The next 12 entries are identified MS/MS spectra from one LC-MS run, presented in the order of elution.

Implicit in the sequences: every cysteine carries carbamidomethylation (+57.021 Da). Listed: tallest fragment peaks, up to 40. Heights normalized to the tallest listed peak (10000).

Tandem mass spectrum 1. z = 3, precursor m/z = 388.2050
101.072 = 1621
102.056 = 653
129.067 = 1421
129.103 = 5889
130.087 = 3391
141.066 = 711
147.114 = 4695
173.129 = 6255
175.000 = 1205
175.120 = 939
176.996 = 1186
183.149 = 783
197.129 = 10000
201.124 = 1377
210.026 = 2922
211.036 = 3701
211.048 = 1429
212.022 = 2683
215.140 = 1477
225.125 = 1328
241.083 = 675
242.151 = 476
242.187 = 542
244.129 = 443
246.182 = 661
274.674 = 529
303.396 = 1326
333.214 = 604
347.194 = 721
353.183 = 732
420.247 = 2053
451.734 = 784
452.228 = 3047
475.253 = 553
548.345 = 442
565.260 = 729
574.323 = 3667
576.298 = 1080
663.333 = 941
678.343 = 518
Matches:
#1 ELQEDKSSVK | almost certain
Mass error: +4.7 ppm
Backbone bonds with an ion: 5 of 9
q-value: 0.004
Peaks accounted for:
147.11	y(1)
246.18	y(2)
333.21	y(3)
420.25	y(4)
548.35	y(5)
274.67	y(5)++
129.10	y(1)-H2O
130.09	y(1)-NH3
451.73	y(8)-H2O++
452.23	y(8)-NH3++
225.13	b(2)-H2O
353.18	b(3)-H2O
102.06	a(1)
215.14	a(2)
101.07	imm(Q)

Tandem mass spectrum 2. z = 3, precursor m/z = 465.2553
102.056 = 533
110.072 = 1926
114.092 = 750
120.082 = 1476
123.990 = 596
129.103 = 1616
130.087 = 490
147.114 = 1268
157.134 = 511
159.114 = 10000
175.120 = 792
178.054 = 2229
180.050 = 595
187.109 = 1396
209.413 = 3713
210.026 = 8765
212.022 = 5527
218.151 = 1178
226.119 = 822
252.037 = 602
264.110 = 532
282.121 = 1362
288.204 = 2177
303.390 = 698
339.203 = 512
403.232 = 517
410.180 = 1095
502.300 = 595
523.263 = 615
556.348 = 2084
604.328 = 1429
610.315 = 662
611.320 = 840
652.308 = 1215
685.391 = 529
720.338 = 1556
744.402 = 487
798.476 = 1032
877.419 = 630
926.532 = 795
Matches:
#1 SVSGHQIEPQIAK | almost certain
Mass error: +5.7 ppm
Backbone bonds with an ion: 7 of 12
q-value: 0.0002
Peaks accounted for:
147.11	y(1)
218.15	y(2)
556.35	y(5)
685.39	y(6)
798.48	y(7)
926.53	y(8)
604.33	y(11)++
187.11	b(2)
129.10	y(1)-H2O
130.09	y(1)-NH3
523.26	b(10)-H2O++
159.11	a(2)
264.11	int. SGH-H2O
282.12	int. SGH
339.20	int. PQI
410.18	int. SGHQ
102.06	imm(E)
110.07	imm(H)

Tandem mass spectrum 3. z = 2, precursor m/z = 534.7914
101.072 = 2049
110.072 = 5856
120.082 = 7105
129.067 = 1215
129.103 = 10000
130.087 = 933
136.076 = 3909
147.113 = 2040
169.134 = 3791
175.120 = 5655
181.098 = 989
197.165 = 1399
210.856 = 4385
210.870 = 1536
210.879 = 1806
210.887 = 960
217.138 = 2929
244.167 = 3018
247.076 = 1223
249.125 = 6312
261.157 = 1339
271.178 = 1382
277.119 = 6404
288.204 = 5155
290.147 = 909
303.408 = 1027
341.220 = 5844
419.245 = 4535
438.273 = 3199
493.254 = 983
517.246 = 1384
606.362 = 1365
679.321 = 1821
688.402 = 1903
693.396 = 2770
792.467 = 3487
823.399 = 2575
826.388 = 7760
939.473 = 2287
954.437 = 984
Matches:
#1 FEVSAPPPPK | almost certain
Mass error: +2.9 ppm
Backbone bonds with an ion: 7 of 9
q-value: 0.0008
Peaks accounted for:
147.11	y(1)
244.17	y(2)
341.22	y(3)
438.27	y(4)
606.36	y(6)
693.40	y(7)
792.47	y(8)
277.12	b(2)
129.10	y(1)-H2O
130.09	y(1)-NH3
249.13	a(2)
120.08	imm(F)

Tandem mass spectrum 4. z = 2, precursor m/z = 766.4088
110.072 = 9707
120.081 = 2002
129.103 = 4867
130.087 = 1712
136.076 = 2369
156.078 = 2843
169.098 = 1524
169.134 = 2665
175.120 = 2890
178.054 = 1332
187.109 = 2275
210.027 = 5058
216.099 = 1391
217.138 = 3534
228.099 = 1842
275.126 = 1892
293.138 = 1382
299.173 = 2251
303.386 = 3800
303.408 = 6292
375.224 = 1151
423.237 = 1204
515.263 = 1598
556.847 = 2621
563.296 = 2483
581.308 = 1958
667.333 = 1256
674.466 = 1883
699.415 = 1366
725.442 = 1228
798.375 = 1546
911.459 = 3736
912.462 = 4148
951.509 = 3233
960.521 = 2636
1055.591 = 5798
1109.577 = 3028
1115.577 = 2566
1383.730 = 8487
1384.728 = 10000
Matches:
#1 SVVHSAPLAYTLHH | highly likely
Mass error: +5.7 ppm
Backbone bonds with an ion: 5 of 13
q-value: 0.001
Peaks accounted for:
156.08	y(1)
293.14	y(2)
951.51	y(8)
1109.58	y(10)
187.11	b(2)
423.24	b(4)
581.31	b(6)
275.13	y(2)-H2O
169.10	b(2)-H2O
563.30	b(6)-H2O
515.26	int. YTLH
110.07	imm(H)
136.08	imm(Y)

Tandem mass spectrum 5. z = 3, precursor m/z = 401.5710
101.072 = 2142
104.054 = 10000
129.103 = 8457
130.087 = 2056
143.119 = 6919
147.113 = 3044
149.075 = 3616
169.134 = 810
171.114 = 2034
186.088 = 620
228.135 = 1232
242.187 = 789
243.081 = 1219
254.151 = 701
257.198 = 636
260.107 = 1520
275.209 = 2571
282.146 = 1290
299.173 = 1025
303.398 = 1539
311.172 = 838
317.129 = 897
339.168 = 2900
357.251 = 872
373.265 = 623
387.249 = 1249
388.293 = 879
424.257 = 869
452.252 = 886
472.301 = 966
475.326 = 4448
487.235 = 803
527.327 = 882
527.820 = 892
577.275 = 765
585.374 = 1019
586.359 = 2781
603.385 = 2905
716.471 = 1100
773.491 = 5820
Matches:
#1 MQGLGLQSLKK | almost certain
Mass error: +4.9 ppm
Backbone bonds with an ion: 9 of 10
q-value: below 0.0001
Peaks accounted for:
147.11	y(1)
275.21	y(2)
388.29	y(3)
475.33	y(4)
603.39	y(5)
716.47	y(6)
773.49	y(7)
387.25	y(7)++
472.30	y(9)++
260.11	b(2)
317.13	b(3)
487.24	b(5)
129.10	y(1)-H2O
130.09	y(1)-NH3
257.20	y(2)-H2O
585.37	y(5)-H2O
586.36	y(5)-NH3
527.33	y(10)-H2O++
527.82	y(10)-NH3++
243.08	b(2)-NH3
143.12	int. GL-CO
171.11	int. GL
186.09	int. QG
228.14	int. GLG
242.19	int. LK
299.17	int. QGL
101.07	imm(Q)
104.05	imm(M)

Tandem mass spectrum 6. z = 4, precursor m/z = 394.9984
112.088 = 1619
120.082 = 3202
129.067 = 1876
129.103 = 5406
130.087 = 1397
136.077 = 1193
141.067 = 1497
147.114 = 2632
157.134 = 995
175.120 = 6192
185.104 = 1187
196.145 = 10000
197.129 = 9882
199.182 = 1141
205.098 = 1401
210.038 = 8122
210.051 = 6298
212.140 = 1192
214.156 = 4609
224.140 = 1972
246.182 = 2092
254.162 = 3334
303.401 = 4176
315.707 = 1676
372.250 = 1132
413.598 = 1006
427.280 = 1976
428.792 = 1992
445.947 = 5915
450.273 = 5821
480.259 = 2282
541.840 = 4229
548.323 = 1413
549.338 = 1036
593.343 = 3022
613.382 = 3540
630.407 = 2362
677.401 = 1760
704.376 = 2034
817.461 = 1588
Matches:
#1 QLPRPELISVIRR | almost certain
Mass error: +4.6 ppm
Backbone bonds with an ion: 7 of 12
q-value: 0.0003
Peaks accounted for:
175.12	y(1)
630.41	y(5)
315.71	y(5)++
372.25	y(6)++
428.79	y(7)++
541.84	y(9)++
413.60	y(10)+++
445.95	y(11)+++
427.28	y(3)-NH3
613.38	y(5)-NH3
224.14	b(2)-H2O
704.38	b(6)-NH3
817.46	b(7)-NH3
214.16	a(2)
480.26	int. PRPE
593.34	int. PRPEL
112.09	imm(R-NH3)

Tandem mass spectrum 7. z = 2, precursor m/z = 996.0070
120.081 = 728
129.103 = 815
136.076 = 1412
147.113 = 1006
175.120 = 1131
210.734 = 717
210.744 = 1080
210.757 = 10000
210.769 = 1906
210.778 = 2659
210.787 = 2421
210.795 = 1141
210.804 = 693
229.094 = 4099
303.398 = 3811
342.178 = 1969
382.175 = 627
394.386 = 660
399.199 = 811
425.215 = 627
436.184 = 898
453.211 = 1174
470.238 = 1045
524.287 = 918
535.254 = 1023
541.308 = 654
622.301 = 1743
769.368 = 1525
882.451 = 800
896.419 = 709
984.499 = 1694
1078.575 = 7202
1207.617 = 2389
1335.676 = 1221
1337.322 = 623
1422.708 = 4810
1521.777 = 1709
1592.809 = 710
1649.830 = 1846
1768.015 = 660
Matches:
#1 NNIGAVSQEPVLFSCSIR | almost certain
Mass error: +2.6 ppm
Backbone bonds with an ion: 12 of 17
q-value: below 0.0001
Peaks accounted for:
175.12	y(1)
622.30	y(5)
769.37	y(6)
882.45	y(7)
1078.58	y(9)
1207.62	y(10)
1335.68	y(11)
1422.71	y(12)
1521.78	y(13)
1592.81	y(14)
1649.83	y(15)
229.09	b(2)
342.18	b(3)
399.20	b(4)
470.24	b(5)
382.18	b(4)-NH3
453.21	b(5)-NH3
896.42	b(9)-NH3
120.08	imm(F)

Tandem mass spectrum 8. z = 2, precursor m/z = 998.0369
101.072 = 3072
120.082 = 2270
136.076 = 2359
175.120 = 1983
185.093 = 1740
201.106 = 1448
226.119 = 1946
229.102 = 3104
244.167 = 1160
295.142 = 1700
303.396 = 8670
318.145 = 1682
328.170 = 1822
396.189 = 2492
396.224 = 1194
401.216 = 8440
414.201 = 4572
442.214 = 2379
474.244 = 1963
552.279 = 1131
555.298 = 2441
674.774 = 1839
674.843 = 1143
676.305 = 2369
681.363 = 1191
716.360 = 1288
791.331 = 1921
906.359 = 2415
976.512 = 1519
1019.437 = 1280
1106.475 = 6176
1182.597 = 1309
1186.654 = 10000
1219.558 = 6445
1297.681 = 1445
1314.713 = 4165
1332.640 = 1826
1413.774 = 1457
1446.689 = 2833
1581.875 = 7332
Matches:
#1 SPQTPAVQPIFITVDPER | almost certain
Mass error: +6.0 ppm
Backbone bonds with an ion: 9 of 17
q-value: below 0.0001
Peaks accounted for:
175.12	y(1)
401.22	y(3)
716.36	y(6)
976.51	y(8)
1186.65	y(10)
1314.71	y(11)
1413.77	y(12)
1581.88	y(14)
185.09	b(2)
414.20	b(4)
681.36	b(7)
1297.68	y(11)-NH3
295.14	b(3)-H2O
396.19	b(4)-H2O
226.12	int. PQ
396.22	int. PAVQ
101.07	imm(Q)
120.08	imm(F)
Another precursor seems to contribute: GYPMVNIISIDDSDANNR [z=2] - b(3) 318.15, y(4) 474.24, y(6) 676.31, y(7) 791.33, y(8) 906.36, y(9) 1019.44, y(10) 1106.48, y(11) 1219.56, y(12) 1332.64, y(13) 1446.69

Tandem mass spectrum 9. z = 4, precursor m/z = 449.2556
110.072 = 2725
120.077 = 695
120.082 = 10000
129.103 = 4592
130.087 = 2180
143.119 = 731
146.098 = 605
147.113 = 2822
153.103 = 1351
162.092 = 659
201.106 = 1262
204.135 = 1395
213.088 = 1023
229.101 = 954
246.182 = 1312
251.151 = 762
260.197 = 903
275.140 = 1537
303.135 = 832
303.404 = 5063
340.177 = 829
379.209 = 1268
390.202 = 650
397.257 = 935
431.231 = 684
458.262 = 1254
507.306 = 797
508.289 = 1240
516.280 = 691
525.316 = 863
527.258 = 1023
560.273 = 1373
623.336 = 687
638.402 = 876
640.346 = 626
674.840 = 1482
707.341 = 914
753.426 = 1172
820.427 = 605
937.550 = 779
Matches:
#1 SKNVSLPMAILLHADGK | almost certain
Mass error: +3.5 ppm
Backbone bonds with an ion: 8 of 16
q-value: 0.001
Peaks accounted for:
147.11	y(1)
204.14	y(2)
390.20	y(4)
527.26	y(5)
640.35	y(6)
753.43	y(7)
937.55	y(9)
516.28	b(5)
129.10	y(1)-H2O
130.09	y(1)-NH3
110.07	imm(H)

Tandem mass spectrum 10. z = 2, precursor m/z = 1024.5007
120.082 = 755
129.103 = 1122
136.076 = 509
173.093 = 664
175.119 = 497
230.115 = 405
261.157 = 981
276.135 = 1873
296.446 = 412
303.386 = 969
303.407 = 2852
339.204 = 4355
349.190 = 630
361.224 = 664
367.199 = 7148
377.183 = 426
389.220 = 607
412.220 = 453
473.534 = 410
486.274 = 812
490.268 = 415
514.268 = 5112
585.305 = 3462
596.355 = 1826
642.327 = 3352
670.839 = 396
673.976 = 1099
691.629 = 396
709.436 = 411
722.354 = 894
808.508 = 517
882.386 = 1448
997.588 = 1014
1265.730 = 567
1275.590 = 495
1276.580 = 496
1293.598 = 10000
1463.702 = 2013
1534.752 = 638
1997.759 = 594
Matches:
#1 [-17.0265]-QAAIFAGLPTNVCCTTVNK | highly likely
Mass error: +0.1 ppm
Backbone bonds with an ion: 8 of 18
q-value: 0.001
Peaks accounted for:
261.16	y(2)
722.35	y(6)
882.39	y(7)
1293.60	y(11)
1463.70	y(13)
1534.75	y(14)
367.20	b(4)
514.27	b(5)
585.31	b(6)
642.33	b(7)
129.10	y(1)-H2O
1275.59	y(11)-H2O
1276.58	y(11)-NH3
349.19	b(4)-H2O
339.20	a(4)
486.27	a(5)
276.14	int. FAG
389.22	int. IFAG
412.22	int. PTNV
120.08	imm(F)

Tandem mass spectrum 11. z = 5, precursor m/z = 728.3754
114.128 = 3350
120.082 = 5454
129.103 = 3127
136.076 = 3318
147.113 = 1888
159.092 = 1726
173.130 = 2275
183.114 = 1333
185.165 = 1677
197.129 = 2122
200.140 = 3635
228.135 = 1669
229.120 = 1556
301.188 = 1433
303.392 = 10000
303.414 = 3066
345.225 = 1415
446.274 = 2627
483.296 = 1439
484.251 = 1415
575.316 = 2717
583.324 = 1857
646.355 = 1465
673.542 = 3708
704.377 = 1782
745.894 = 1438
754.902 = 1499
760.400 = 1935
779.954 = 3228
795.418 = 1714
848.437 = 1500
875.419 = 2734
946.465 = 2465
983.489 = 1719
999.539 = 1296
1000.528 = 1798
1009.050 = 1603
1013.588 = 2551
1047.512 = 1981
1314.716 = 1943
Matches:
#1 NIQQVGGTLTTWGDRELVGYTVTTTADNAETGLR | highly likely
Mass error: +10.6 ppm
Backbone bonds with an ion: 11 of 33
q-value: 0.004
Peaks accounted for:
345.23	y(3)
446.27	y(4)
575.32	y(5)
646.36	y(6)
760.40	y(7)
875.42	y(8)
946.47	y(9)
1047.51	y(10)
228.14	b(2)
484.25	b(4)
583.32	b(5)
200.14	a(2)
136.08	imm(Y)
159.09	imm(W)

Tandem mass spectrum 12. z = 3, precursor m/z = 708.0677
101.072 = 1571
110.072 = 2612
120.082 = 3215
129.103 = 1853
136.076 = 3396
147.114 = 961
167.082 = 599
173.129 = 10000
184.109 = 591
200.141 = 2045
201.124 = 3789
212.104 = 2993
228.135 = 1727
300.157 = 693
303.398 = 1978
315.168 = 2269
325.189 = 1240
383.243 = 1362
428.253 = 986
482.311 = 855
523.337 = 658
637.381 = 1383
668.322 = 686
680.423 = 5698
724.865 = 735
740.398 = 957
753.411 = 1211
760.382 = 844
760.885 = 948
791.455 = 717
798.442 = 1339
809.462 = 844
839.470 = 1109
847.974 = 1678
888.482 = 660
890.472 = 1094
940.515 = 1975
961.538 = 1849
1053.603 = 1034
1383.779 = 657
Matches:
#1 TVNLVDLADKLTVEEVHVK | almost certain
Mass error: +6.2 ppm
Backbone bonds with an ion: 11 of 18
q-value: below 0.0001
Peaks accounted for:
147.11	y(1)
383.24	y(3)
482.31	y(4)
740.40	y(6)
839.47	y(7)
940.52	y(8)
1053.60	y(9)
798.44	y(14)++
847.97	y(15)++
961.54	y(17)++
201.12	b(2)
315.17	b(3)
428.25	b(4)
129.10	y(1)-H2O
173.13	a(2)
200.14	int. NL-CO
228.14	int. NL
300.16	int. DLA
110.07	imm(H)

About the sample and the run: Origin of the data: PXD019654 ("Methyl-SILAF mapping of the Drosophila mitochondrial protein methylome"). Organism(s): Drosophila melanogaster. The study maps mitochondrial protein methylation in Drosophila larvae using stable isotope labelling of amino acids in flies (methyl-SILAF) on holidic food. These runs appear to test whether folate species contribute methyl groups to proteins: larvae were fed heavy-labelled serine and total lysates were compared with a background run. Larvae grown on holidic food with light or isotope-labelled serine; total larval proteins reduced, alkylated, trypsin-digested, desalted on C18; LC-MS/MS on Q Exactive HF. Digestion was done with trypsin. Which fragmentation method? HCD.